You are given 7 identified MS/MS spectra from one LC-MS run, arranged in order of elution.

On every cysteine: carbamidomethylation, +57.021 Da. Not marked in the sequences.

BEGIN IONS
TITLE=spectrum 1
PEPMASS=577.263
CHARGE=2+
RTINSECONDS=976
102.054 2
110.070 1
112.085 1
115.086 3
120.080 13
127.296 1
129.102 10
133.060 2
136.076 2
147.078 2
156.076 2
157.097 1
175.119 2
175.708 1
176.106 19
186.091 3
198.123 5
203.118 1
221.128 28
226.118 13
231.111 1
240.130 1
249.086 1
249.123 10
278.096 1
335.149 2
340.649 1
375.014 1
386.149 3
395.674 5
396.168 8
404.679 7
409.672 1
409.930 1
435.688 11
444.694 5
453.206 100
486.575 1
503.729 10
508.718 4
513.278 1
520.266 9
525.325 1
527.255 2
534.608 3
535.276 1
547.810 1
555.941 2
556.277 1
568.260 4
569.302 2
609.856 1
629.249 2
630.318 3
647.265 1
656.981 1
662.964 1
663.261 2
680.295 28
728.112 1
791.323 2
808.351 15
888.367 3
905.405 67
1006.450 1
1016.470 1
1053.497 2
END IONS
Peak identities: 175.119 -> y1 +R, 335.149 -> y2 +C, 520.266 -> y4 +GK, 680.295 -> y5 +C, 340.649 -> y5(2+), 808.351 -> y6 +Q, 404.679 -> y6(2+), 905.405 -> y7 +P, 453.206 -> y7(2+), 1006.450 -> y8 +T, 503.729 -> y8(2+), 249.123 -> b2 +FT, 663.261 -> y5-17, 791.323 -> y6-17, 396.168 -> y6-17(2+), 888.367 -> y7-17, 444.694 -> y7-17(2+), 231.111 -> b2-18, 221.128 -> a2, 568.260 -> precursor-18(2+), 198.123 -> internal PQ-28, 226.118 -> internal PQ, 386.149 -> internal PQC, 120.080 -> imm. F
ID: FTPQCGKCR 99%
Formula: C47H76N16O14S2
Monoisotopic mass: 1152.5168 Da
Matched intensity: 76%
Backbone bonds with an ion: 7 of 8

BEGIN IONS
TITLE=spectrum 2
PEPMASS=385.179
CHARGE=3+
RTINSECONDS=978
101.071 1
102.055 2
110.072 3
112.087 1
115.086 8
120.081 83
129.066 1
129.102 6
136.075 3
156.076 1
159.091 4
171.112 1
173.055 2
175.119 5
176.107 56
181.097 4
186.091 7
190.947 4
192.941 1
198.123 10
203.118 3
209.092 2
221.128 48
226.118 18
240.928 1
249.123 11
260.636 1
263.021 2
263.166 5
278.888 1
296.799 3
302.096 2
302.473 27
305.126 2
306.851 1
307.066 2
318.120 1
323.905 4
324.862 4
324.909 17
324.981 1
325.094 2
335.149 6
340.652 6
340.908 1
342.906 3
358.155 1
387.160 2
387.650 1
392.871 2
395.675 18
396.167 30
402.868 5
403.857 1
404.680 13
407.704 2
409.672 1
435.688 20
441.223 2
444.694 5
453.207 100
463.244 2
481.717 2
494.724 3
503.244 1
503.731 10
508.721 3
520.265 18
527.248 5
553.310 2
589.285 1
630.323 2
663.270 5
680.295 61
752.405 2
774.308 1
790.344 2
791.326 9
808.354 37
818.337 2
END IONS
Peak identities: 175.119 -> y1 +R, 335.149 -> y2 +C, 463.244 -> y3 +K, 520.265 -> y4 +G, 260.636 -> y4(2+), 680.295 -> y5 +C, 340.652 -> y5(2+), 808.354 -> y6 +Q, 404.680 -> y6(2+), 453.207 -> y7(2+) +P, 302.473 -> y7(3+), 503.731 -> y8(2+) +T, 249.123 -> b2 +FT, 318.120 -> y2-17, 663.270 -> y5-17, 791.326 -> y6-17, 396.167 -> y6-17(2+), 444.694 -> y7-17(2+), 494.724 -> y8-18(2+), 221.128 -> a2, 198.123 -> internal PQ-28, 226.118 -> internal PQ, 101.071 -> imm. Q, 112.087 -> imm. R-17, 120.081 -> imm. F
ID: FTPQCGKCR 99%
Formula: C47H76N16O14S2
Monoisotopic mass: 1152.5168 Da
Matched intensity: 68%
Backbone bonds with an ion: 8 of 8

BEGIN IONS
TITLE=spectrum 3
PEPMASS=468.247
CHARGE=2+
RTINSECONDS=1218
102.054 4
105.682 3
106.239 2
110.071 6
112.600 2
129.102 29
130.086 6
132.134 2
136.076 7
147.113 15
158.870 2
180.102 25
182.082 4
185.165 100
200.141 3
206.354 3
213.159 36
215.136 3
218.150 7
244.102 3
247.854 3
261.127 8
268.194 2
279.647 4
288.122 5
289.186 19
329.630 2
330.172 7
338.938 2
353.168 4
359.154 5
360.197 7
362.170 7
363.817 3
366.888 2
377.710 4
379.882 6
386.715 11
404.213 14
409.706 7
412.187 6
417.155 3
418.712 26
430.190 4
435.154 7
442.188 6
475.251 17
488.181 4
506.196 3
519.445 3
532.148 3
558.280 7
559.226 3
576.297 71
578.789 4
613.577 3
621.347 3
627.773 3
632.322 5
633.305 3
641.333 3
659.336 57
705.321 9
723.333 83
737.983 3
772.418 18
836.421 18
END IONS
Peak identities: 147.113 -> y1 +K, 218.150 -> y2 +A, 289.186 -> y3 +A, 404.213 -> y4 +D, 475.251 -> y5 +A, 576.297 -> y6 +T, 723.333 -> y7 +M[Oxidation], 362.170 -> y7(2+), 836.421 -> y8 +L, 418.712 -> y8(2+), 213.159 -> b2 +VL, 360.197 -> b3 +M[Oxidation], 129.102 -> y1-18, 130.086 -> y1-17, 200.141 -> y2-18, 279.647 -> y6-18(2+), 659.336 -> y7-64, 705.321 -> y7-18, 330.172 -> y7-64(2+), 353.168 -> y7-18(2+), 772.418 -> y8-64, 386.715 -> y8-64(2+), 409.706 -> y8-18(2+), 185.165 -> a2, 261.127 -> internal LM[Oxidation], 359.154 -> internal TADA, 435.154 -> internal M[Oxidation]TAD
ID: VLM[Oxidation]TADAAK 99%
Formula: C39H70N10O14S
Monoisotopic mass: 934.4794 Da
Matched intensity: 78%
Backbone bonds with an ion: 8 of 8

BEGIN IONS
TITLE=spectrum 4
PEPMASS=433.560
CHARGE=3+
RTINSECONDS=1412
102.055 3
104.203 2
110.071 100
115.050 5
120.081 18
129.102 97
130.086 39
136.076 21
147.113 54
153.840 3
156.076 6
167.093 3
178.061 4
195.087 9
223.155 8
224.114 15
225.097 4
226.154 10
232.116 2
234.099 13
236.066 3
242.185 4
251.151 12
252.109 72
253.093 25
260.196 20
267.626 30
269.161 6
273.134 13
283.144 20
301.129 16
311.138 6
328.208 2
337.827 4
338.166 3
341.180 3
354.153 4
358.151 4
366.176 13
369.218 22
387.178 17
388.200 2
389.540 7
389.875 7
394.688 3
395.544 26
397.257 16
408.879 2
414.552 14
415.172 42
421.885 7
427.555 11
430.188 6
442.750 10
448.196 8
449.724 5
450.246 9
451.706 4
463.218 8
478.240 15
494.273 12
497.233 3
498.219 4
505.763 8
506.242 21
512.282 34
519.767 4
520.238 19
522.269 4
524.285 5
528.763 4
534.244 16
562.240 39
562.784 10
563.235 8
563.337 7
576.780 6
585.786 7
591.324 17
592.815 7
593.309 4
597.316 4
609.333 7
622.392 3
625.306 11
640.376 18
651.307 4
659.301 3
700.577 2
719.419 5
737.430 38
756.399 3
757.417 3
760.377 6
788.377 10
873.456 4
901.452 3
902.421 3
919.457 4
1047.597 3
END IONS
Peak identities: 147.113 -> y1 +K, 260.196 -> y2 +L, 397.257 -> y3 +H, 512.282 -> y4 +D, 640.376 -> y5 +K, 737.430 -> y6 +P, 369.218 -> y6(2+), 442.750 -> y7(2+) +F, 524.285 -> y8(2+) +Y, 592.815 -> y9(2+) +H, 395.544 -> y9(3+), 414.552 -> y10(3+) +G, 115.050 -> b2 +GG, 252.109 -> b3 +H, 415.172 -> b4 +Y, 562.240 -> b5 +F, 902.421 -> b8 +PKD, 451.706 -> b8(2+), 520.238 -> b9(2+) +H, 576.780 -> b10(2+) +L, 129.102 -> y1-18, 130.086 -> y1-17, 242.185 -> y2-18, 494.273 -> y4-18, 719.419 -> y6-18, 234.099 -> b3-18, 224.114 -> a3, 387.178 -> a4, 534.244 -> a5, 427.555 -> precursor-18(3+), 167.093 -> internal GH-28, 195.087 -> internal GH, 223.155 -> internal HL-28, 225.097 -> internal DH-28, 226.154 -> internal PK, 251.151 -> internal HL, 253.093 -> internal DH, 273.134 -> internal HY-28, 283.144 -> internal YF-28, 301.129 -> internal HY, 311.138 -> internal YF, 341.180 -> internal PKD, 358.151 -> internal GHY, 366.176 -> internal DHL, 448.196 -> internal HYF, 478.240 -> internal PKDH, 591.324 -> internal PKDHL, 110.071 -> imm. H, 120.081 -> imm. F, 136.076 -> imm. Y
ID: GGHYFPKDHLK 99%
Formula: C61H87N17O15
Monoisotopic mass: 1297.6568 Da
Matched intensity: 78%
Backbone bonds with an ion: 10 of 10

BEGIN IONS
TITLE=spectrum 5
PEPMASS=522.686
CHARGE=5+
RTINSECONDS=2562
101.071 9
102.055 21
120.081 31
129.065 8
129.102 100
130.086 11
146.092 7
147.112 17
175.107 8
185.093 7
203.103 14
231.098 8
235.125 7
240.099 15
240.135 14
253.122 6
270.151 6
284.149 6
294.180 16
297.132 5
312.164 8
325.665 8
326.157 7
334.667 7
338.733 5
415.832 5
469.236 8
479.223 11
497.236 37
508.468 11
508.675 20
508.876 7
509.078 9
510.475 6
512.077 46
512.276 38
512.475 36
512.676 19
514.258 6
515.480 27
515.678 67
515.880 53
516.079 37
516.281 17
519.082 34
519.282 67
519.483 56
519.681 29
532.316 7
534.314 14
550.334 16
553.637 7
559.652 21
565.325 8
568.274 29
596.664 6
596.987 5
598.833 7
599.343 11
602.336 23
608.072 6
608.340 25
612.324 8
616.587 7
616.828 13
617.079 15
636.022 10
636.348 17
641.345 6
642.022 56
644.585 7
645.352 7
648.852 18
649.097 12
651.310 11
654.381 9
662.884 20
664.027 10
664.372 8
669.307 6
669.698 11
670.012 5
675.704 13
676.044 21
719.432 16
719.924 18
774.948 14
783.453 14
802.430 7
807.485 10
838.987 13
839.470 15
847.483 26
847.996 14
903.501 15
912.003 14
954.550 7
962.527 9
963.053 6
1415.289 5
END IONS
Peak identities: 147.112 -> y1 +K, 294.180 -> y2 +F, 550.334 -> y4 +QK, 534.314 -> y8(2+), 598.833 -> y9(2+) +E, 662.884 -> y10(2+) +K, 719.432 -> y11(2+) +L, 783.453 -> y12(2+) +Q, 847.483 -> y13(2+) +Q, 565.325 -> y13(3+), 912.003 -> y14(2+) +E, 608.340 -> y14(3+), 962.527 -> y15(2+) +T, 642.022 -> y15(3+), 675.704 -> y16(3+) +T, 514.258 -> b4, 129.102 -> y1-18, 130.086 -> y1-17, 774.948 -> y12-17(2+), 240.099 -> b2-17, 497.236 -> b4-17, 568.274 -> b5-17, 284.149 -> b5-18(2+), 334.667 -> b6-18(2+), 101.071 -> a1, 519.082 -> precursor-18(5+), 519.282 -> precursor-17(5+), 102.055 -> imm. E, 120.081 -> imm. F, 519.483 -> precursor-17(5+)+i, 519.681 -> precursor-17(5+)+2i, 676.044 -> y16(3+)+i
ID: QQKEATTEQQLKELFEKQKFK 99%
Formula: C116H189N31O37
Monoisotopic mass: 2608.3861 Da
Matched intensity: 46%
Backbone bonds with an ion: 13 of 20

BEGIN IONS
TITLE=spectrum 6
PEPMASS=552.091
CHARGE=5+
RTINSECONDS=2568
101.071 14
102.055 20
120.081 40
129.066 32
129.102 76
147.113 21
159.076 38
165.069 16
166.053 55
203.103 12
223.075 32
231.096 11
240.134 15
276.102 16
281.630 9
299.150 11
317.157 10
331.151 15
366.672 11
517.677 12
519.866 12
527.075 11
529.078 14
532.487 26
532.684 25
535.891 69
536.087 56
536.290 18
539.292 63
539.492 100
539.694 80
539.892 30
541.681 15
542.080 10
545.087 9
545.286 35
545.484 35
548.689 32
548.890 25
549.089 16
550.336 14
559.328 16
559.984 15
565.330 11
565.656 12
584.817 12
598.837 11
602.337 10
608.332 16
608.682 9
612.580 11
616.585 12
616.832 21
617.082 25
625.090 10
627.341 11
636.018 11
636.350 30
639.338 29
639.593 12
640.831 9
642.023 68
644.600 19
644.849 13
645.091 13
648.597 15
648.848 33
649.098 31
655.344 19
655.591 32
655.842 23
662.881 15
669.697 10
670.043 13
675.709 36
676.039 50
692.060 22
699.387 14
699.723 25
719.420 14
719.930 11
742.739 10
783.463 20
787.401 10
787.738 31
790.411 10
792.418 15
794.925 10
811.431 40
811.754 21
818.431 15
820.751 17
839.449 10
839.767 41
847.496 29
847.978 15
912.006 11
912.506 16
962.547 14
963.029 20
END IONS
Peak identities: 147.113 -> y1 +K, 550.336 -> y4 +QKF, 598.837 -> y9(2+), 662.881 -> y10(2+) +K, 719.420 -> y11(2+) +L, 783.463 -> y12(2+) +Q, 847.496 -> y13(2+) +Q, 565.330 -> y13(3+), 912.006 -> y14(2+) +E, 608.332 -> y14(3+), 962.547 -> y15(2+) +T, 642.023 -> y15(3+), 675.709 -> y16(3+) +T, 699.387 -> y17(3+) +A, 276.102 -> b2 +M[Oxidation]Q, 331.151 -> b5(2+) +QKE, 366.672 -> b6(2+) +A, 129.102 -> y1-18, 539.292 -> precursor-64(5+), 548.689 -> precursor-17(5+), 101.071 -> imm. Q, 102.055 -> imm. E, 120.081 -> imm. F, 539.492 -> precursor-64(5+)+i, 539.694 -> precursor-64(5+)+2i, 539.892 -> precursor-64(5+)+3i, 548.890 -> precursor-17(5+)+i, 549.089 -> precursor-17(5+)+2i, 676.039 -> y16(3+)+i, 699.723 -> y17(3+)+i, 912.506 -> y14(2+)+i
ID: M[Oxidation]QQKEATTEQQLKELFEKQKFK 99%
Formula: C121H198N32O39S
Monoisotopic mass: 2755.4215 Da
Matched intensity: 40%
Backbone bonds with an ion: 12 of 21

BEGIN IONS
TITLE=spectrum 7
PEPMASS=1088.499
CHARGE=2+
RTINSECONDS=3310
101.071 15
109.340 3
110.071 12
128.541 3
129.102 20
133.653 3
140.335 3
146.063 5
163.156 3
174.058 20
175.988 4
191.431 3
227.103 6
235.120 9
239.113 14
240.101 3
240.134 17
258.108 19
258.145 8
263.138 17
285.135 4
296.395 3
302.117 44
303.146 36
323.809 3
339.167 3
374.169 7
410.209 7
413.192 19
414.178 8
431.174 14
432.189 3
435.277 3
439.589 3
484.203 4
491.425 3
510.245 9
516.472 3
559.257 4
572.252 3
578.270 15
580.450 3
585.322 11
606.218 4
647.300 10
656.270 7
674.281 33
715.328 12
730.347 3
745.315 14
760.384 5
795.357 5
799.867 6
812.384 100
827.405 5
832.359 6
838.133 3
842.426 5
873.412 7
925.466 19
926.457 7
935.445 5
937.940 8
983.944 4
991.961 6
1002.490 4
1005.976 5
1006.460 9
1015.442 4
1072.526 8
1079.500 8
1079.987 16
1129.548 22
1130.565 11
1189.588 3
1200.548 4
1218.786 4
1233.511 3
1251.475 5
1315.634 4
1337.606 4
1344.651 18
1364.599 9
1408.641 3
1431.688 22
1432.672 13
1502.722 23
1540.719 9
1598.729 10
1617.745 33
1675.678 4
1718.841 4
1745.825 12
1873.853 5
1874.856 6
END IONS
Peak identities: 303.146 -> y2 +HF, 578.270 -> y4 +FQ, 715.328 -> y5 +H, 812.384 -> y6 +P, 925.466 -> y7 +L, 1072.526 -> y8 +F, 1129.548 -> y9 +G, 1344.651 -> y11 +SQ, 1431.688 -> y12 +S, 1502.722 -> y13 +A, 1617.745 -> y14 +D, 1874.856 -> y16 +EK, 937.940 -> y16(2+), 174.058 -> b1 +[Acetyl]-M, 302.117 -> b2 +Q, 559.257 -> b4 +EK, 674.281 -> b5 +D, 745.315 -> b6 +A, 832.359 -> b7 +S, 1364.599 -> b12, 1598.729 -> b14 +PH, 799.867 -> b14(2+), 1745.825 -> b15 +F, 873.412 -> b15(2+), 1873.853 -> b16 +Q, 1005.976 -> b17(2+) +H, 285.135 -> y2-18, 413.192 -> y3-18, 414.178 -> y3-17, 795.357 -> y6-17, 656.270 -> b5-18, 1233.511 -> b11-18, 146.063 -> a1, 1079.500 -> precursor-18(2+), 1079.987 -> precursor-17(2+), 235.120 -> internal PH, 240.134 -> internal EK-18, 258.108 -> internal QE, 258.145 -> internal EK, 374.169 -> internal ASSQ, 510.245 -> internal PHFQ, 647.300 -> internal PHFQH, 101.071 -> imm. Q, 110.071 -> imm. H
ID: [Acetyl]-MQEKDASSQGFLPHFQHF 99%
Formula: C98H138N26O29S
Monoisotopic mass: 2174.9844 Da
Matched intensity: 70%
Backbone bonds with an ion: 15 of 17

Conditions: Species: Homo sapiens. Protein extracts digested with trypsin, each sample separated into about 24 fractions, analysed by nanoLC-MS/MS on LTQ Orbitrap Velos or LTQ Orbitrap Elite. The technique used to fragment the peptides was HCD.